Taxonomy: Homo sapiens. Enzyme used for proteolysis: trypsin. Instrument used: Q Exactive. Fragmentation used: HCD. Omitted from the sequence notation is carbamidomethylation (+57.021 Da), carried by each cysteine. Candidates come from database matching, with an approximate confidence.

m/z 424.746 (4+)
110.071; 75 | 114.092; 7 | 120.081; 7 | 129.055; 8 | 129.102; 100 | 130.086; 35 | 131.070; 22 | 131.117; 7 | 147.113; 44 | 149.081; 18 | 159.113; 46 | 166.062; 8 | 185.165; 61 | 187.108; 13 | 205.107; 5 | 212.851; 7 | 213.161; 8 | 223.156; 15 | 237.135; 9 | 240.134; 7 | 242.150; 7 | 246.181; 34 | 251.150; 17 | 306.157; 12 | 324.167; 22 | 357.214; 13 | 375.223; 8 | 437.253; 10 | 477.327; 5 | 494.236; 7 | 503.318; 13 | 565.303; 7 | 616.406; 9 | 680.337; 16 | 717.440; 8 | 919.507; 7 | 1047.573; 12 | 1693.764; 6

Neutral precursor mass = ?
Multiplying (m/z − 1.00728) by 4 gives a neutral mass of 1694.955 Da.

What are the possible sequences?
IVSVHLQDSTLKEVK
Est. probability: 0.99

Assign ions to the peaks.
147.113 → y_1
246.181 → y_2
375.223 → y_3
503.318 → y_4
616.406 → y_5
919.507 → y_8
1047.573 → y_9
213.161 → b_2
129.102 → y_1-H2O
130.086 → y_1-NH3
357.214 → y_3-H2O
185.165 → a_2
159.113 → VS-CO internal
187.108 → VS internal
223.156 → HL-CO internal
237.135 → VH internal
242.150 → LQ internal
251.150 → HL internal
306.157 → SVH-H2O internal
324.167 → SVH internal
437.253 → SVHL internal
494.236 → HLQD internal
110.071 → imm H